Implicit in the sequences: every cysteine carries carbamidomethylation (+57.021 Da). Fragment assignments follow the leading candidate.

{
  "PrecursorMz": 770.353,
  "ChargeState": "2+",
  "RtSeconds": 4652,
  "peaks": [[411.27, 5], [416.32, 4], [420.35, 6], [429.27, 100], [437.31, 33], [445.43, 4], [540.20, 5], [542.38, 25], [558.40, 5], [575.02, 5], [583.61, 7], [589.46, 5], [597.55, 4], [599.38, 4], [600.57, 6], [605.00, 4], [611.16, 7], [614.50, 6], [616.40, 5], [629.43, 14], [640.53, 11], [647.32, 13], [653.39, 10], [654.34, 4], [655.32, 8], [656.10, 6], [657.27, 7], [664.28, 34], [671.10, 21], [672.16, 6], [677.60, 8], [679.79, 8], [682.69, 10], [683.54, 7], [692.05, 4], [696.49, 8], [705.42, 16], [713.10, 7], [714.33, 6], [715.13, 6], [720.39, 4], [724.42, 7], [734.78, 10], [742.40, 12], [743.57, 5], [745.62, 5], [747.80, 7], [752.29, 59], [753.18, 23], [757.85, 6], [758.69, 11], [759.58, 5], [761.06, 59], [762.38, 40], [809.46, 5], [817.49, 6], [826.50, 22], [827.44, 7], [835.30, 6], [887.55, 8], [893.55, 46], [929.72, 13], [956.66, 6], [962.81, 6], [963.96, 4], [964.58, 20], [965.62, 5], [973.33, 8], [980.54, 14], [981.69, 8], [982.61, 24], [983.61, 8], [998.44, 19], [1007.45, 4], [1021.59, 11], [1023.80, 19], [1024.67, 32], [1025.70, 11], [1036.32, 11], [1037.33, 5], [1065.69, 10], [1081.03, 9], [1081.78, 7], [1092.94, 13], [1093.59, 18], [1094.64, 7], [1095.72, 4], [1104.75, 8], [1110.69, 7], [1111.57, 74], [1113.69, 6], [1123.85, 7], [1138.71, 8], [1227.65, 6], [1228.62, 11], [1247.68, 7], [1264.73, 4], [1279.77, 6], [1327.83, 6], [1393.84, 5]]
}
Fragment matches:
- 411.27: y4-H2O
- 429.27: y4
- 542.38: y5
- 629.43: b6-H2O
- 647.32: b6
- 653.39: y12-H2O(2+)
- 705.42: y6
- 761.06: prec-H2O(2+)
- 762.38: y7
- 835.30: b8
- 893.55: y8
- 964.58: y9
- 965.62: y9+i
- 998.44: b9
- 1065.69: y10
- 1093.59: b10-H2O
- 1094.64: b10-H2O+i
- 1111.57: b10
Shortlist: {"TDEETAMGYIPNAK": "99%"}
Chemical formula: C65H102N16O25S
Calculated monoisotopic mass: 1538.6923 Da
Cleavages seen: 7 of 13
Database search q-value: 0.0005
Protein match: Uncharacterized protein (NWMN_1650, A0A0H3K8U3)
Protein positions: 26-39
Neutral mass: 1538.691 Da

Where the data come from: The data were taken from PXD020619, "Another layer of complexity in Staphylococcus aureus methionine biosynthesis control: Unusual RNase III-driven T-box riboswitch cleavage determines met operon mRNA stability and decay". The sample derives from Staphylococcus aureus subsp. aureus str. Newman. Proteolytic enzyme: trypsin. Method used for fragmentation: CID. Fragments were measured at unit resolution, so match them within 0.5 m/z.